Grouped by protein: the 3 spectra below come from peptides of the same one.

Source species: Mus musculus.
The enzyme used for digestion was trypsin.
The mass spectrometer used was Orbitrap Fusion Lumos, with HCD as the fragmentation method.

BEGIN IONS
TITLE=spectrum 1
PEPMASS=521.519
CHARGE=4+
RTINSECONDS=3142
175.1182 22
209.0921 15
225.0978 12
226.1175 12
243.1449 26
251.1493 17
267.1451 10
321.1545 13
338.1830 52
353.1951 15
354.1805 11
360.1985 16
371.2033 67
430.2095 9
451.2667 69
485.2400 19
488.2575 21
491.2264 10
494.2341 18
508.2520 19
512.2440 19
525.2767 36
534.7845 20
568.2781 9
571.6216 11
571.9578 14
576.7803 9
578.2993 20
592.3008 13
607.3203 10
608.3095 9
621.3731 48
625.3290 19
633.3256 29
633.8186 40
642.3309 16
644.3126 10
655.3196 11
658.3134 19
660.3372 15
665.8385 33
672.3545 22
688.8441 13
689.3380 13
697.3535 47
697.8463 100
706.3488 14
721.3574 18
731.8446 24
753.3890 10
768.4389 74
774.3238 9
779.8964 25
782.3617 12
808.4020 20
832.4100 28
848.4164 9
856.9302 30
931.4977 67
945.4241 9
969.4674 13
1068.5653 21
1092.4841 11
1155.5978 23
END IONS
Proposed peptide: NKQPGFQQSHYFVALYR
Conf.: 0.99
Explained peaks:
y1 175.1182
internal-SH 225.0978
b2-NH3 226.1175
b2 243.1449
y2-NH3 321.1545
y2 338.1830
b3-H2O 353.1951
b3-NH3 354.1805
b3 371.2033
internal-QPGF 430.2095
y3 451.2667
internal-FQQS 491.2264
b9 2+ 508.2520
b5 525.2767
y8 2+ 534.7845
y14 3+ 571.6216
y14 3+ iso1 571.9578
b10 2+ 576.7803
y9 2+ 578.2993
y5 621.3731
y10-H2O 2+ 633.3256
y10-NH3 2+ 633.8186
y10 2+ 642.3309
b6-NH3 655.3196
b11 2+ 658.3134
b6 672.3545
y11-H2O 2+ 697.3535
y11-NH3 2+ 697.8463
y11 2+ 706.3488
b12 2+ 731.8446
y6 768.4389
y12 2+ 779.8964
y13 2+ 808.4020
y14-NH3 2+ 848.4164
y14 2+ 856.9302
y7 931.4977
y8 1068.5653
y9 1155.5978

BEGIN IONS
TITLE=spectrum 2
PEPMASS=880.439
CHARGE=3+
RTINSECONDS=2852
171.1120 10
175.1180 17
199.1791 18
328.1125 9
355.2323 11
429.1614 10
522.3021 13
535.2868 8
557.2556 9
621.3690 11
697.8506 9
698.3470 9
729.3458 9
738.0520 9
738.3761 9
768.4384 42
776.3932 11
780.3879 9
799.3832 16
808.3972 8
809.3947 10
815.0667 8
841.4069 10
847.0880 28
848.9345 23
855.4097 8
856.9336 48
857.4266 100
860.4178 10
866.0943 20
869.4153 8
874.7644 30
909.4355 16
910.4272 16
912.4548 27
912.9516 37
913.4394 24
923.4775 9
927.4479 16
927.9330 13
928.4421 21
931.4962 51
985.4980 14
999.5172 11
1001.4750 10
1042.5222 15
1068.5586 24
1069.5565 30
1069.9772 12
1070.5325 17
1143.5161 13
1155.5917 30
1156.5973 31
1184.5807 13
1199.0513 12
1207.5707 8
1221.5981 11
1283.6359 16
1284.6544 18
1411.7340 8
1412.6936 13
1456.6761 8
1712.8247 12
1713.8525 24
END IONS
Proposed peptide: TPDDKNKQPGFQQSHYFVALYR
Conf.: 0.99
Explained peaks:
a2 171.1120
y1 175.1180
internal-PDD 328.1125
b4 429.1614
y4 522.3021
b5 557.2556
y5 621.3690
y11-NH3 2+ 697.8506
internal-PDDKNK 698.3470
y6 768.4384
b7 799.3832
y13 2+ 808.3972
y14 2+ 856.9336
p-NH3 3+ 874.7644
b8-H2O 909.4355
b8-NH3 910.4272
y15-NH3 2+ 912.4548
y15-NH3 2+ iso1 912.9516
b8 927.4479
b16-NH3 2+ 927.9330
b16-NH3 2+ iso1 928.4421
y7 931.4962
y8 1068.5586
y8 iso1 1069.5565
y9 1155.5917
y9 iso1 1156.5973
y10 1283.6359
y14 1712.8247

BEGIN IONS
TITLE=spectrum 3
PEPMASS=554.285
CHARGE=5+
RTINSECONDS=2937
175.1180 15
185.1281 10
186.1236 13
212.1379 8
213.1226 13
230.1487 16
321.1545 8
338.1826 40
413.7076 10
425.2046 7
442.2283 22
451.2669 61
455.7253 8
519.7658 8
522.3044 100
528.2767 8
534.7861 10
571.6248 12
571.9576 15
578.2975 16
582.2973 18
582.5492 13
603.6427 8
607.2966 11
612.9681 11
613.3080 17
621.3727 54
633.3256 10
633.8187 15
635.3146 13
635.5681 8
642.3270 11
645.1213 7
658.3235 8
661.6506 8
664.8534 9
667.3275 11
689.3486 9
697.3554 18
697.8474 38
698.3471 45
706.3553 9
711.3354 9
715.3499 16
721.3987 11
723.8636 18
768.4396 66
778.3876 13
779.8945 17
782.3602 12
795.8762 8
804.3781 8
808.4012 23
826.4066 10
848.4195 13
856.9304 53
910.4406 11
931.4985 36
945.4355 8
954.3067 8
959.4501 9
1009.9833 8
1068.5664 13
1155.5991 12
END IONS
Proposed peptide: KTPDDKNKQPGFQQSHYFVALYR
Conf.: 0.99
Explained peaks:
y1 175.1180
internal-AL 185.1281
b2-H2O 212.1379
b2-NH3 213.1226
b2 230.1487
y2-NH3 321.1545
y2 338.1826
b4-NH3 425.2046
b4 442.2283
y3 451.2669
b9-NH3 2+ 519.7658
y4 522.3044
b9 2+ 528.2767
y8 2+ 534.7861
y14 3+ 571.6248
y14 3+ iso1 571.9576
y9 2+ 578.2975
b16 3+ 612.9681
b16 3+ iso1 613.3080
y5 621.3727
y10-H2O 2+ 633.3256
y10-NH3 2+ 633.8187
y10 2+ 642.3270
b17 3+ 667.3275
y11-H2O 2+ 697.3554
y11-NH3 2+ 697.8474
internal-PDDKNK 698.3471
y11 2+ 706.3553
y6 768.4396
y12 2+ 779.8945
b7-NH3 782.3602
y13 2+ 808.4012
y14-NH3 2+ 848.4195
y14 2+ 856.9304
b16-NH3 2+ 910.4406
y7 931.4985
y8 1068.5664
y9 1155.5991

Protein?
SH3 and cysteine-rich domain-containing protein 3 (Stac3, Q8BZ71).

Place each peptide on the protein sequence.
KTPDDKNKQPGFQQSHYFVALYR (231-253), TPDDKNKQPGFQQSHYFVALYR (232-253), NKQPGFQQSHYFVALYR (237-253).

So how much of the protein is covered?
Coverage by residue: 23 of 360 (6%).